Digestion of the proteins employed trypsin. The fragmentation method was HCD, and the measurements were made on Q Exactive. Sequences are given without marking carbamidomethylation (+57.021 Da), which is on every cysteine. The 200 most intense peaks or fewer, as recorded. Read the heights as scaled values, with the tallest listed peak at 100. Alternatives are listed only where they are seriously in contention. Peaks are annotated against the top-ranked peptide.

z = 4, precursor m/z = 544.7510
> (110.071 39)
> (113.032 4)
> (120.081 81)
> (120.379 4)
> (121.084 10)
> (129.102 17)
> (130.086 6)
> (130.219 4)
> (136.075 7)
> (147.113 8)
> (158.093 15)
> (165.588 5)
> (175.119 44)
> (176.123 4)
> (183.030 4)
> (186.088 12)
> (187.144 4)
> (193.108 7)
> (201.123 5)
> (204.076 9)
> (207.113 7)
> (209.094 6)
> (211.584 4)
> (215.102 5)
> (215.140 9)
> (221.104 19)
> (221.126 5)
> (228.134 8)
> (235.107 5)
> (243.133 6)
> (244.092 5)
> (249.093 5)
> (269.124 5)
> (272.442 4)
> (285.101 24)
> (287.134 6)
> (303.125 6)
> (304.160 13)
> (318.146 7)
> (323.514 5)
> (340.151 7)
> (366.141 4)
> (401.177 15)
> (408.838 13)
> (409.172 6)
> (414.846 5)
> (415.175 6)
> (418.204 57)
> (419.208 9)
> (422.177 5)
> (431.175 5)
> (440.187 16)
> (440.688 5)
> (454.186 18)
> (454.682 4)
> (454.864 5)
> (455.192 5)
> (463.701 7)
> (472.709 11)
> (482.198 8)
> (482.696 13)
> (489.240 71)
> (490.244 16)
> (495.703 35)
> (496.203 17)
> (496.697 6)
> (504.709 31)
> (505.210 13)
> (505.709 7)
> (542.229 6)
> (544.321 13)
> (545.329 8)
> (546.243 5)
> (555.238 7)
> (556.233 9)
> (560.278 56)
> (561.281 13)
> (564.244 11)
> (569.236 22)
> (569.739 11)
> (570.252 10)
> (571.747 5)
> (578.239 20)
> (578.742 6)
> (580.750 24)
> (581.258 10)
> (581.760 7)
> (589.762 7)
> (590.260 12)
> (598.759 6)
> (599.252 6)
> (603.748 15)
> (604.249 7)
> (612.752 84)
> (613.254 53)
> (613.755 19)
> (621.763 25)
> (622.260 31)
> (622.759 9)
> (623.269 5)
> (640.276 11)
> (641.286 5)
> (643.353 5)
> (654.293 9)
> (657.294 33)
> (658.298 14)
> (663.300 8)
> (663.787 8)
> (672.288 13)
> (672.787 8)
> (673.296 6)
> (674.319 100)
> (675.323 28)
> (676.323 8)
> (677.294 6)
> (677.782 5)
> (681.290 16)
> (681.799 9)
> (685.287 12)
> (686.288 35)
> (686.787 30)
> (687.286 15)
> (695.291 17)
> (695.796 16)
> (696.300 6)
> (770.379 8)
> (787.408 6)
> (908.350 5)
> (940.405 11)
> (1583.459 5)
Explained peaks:
y1 +R: 175.119
y2 +E: 304.160
y3 +N: 418.204
y4 +A: 489.240
y5 +A: 560.278
y6 +N: 674.319
y7 +I: 787.408
b2 +HM(+15.99): 285.101
b3²⁺ +H: 211.584
b8²⁺: 454.186
b8³⁺: 303.125
b9²⁺ +T: 504.709
b10²⁺ +F: 578.239
b11²⁺ +S: 621.763
b11³⁺: 414.846
b12²⁺ +F: 695.291
y1-NH3: 158.093
y2-NH3: 287.134
y3-NH3: 401.177
y6-NH3: 657.294
y7-NH3: 770.379
b2-CH4SO: 221.104
b9-H2O²⁺: 495.703
b10-H2O²⁺: 569.236
b11-H2O²⁺: 612.752
b12-H2O²⁺: 686.288
NA internal: 186.088
FS-CO internal: 207.113
IN internal: 228.134
FS internal: 235.107
NE internal: 244.092
Imm-H: 110.071
Imm-F: 120.081
Imm-F iso1: 121.084
y1 iso1: 176.123
y3 iso1: 419.208
y4 iso1: 490.244
b9-H2O²⁺ iso1: 496.203
b9²⁺ iso1: 505.210
b9²⁺ iso2: 505.709
y5 iso1: 561.281
b10-H2O²⁺ iso1: 569.739
b10²⁺ iso1: 578.742
b11-H2O²⁺ iso1: 613.254
b11-H2O²⁺ iso2: 613.755
b11²⁺ iso1: 622.260
b11²⁺ iso2: 622.759
y6-NH3 iso1: 658.298
y6 iso1: 675.323
y6 iso2: 676.323
b12-H2O²⁺ iso1: 686.787
b12-H2O²⁺ iso2: 687.286
b12²⁺ iso1: 695.796
b12²⁺ iso2: 696.300
What it could be:
* HM(+15.99)HGFGSHTFSFINAANER (99%)
Error: +2.0 ppm
Intensity explained: 68%
Backbone bonds with an ion: 13 of 18
Measured neutral mass: 2174.975 Da
Order not fixed by the main ion series: H1-M2, G4-H8